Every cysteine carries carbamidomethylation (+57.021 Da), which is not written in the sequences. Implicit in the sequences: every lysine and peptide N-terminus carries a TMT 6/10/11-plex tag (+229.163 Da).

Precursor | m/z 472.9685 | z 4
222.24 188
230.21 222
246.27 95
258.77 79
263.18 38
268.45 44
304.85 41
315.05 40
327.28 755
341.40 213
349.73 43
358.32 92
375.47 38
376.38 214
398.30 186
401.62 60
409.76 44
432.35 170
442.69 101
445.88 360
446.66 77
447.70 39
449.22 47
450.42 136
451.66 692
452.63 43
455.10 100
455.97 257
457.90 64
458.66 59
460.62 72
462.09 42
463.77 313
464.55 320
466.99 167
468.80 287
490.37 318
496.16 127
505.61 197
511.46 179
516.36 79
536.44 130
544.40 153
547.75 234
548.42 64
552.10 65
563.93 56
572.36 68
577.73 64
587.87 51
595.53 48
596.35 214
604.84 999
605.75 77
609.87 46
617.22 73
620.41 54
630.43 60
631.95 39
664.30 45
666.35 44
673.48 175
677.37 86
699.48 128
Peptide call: no peptide assigned

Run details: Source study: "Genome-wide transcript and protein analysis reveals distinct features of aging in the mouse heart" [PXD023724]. The sample is from Mus musculus. The sample: strain: Diversity Outbred; material: heart; mixed in run: 10 mice of ages 6, 12 and 18 months, both sexes. Protease: trypsin. Spectra from Orbitrap Fusion, fragmentation method CID. Fragments were measured at unit resolution, so match them within 0.5 m/z.